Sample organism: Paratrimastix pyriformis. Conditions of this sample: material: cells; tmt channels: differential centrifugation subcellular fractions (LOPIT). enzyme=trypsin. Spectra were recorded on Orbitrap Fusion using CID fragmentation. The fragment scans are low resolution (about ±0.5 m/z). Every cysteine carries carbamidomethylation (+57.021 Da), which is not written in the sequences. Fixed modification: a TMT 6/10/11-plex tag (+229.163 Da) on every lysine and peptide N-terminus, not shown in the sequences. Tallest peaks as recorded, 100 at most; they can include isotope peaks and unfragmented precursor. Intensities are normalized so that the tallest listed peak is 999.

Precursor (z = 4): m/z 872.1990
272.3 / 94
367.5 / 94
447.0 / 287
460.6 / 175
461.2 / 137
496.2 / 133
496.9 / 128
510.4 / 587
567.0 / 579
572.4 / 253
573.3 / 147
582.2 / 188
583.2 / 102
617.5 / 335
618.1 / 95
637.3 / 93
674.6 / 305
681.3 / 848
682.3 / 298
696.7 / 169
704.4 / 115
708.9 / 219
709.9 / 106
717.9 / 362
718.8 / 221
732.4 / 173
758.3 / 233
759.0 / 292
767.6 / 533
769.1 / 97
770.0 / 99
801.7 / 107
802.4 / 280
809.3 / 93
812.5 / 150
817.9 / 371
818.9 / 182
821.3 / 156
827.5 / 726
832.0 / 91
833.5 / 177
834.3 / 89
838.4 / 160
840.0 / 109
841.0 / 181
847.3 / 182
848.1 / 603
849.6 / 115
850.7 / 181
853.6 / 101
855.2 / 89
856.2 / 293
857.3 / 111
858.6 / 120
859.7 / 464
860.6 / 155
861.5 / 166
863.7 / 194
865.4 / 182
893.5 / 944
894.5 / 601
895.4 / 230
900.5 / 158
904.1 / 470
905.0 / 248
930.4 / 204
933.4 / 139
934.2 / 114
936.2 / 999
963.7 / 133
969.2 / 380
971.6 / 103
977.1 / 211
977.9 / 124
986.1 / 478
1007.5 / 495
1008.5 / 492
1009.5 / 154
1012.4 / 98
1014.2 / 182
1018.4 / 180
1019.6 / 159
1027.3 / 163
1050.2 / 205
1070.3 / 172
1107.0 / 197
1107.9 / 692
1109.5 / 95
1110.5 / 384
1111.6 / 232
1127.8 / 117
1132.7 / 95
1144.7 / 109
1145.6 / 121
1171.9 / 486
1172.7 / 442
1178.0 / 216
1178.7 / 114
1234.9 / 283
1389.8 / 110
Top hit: KFWVLTNSVCLYQDEHNPDVFYPR
Probability: 99%
Formula: C156[13C]8H239N37[15N]2O43S; Bond coverage: 15 of 23; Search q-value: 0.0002; Protein's organism: Paratrimastix pyriformis; Neutral mass: 3484.767 Da; Residues whose order the peaks leave open: K1-V4, C10-L11, Q13-D14, P18-D19, F21-Y22, P23-R24
Interpreted peaks: y2 = 272.3, y4 = 582.2, y5 = 681.3, y7 = 893.5, y8 = 1007.5, y9 = 1144.7, y12++ = 759.0, y17++ = 1070.3, b4++ = 510.4, b5 = 1132.7, b5++ = 567.0, b6++ = 617.5, b7++ = 674.6, b8++ = 717.9, b9++ = 767.6, b11++ = 904.1, b14++ = 1107.0, b15++ = 1171.9, b16+++ = 827.5, b19+++ = 936.2, b20+++ = 969.2, y5 iso1 = 682.3, y7 iso1 = 894.5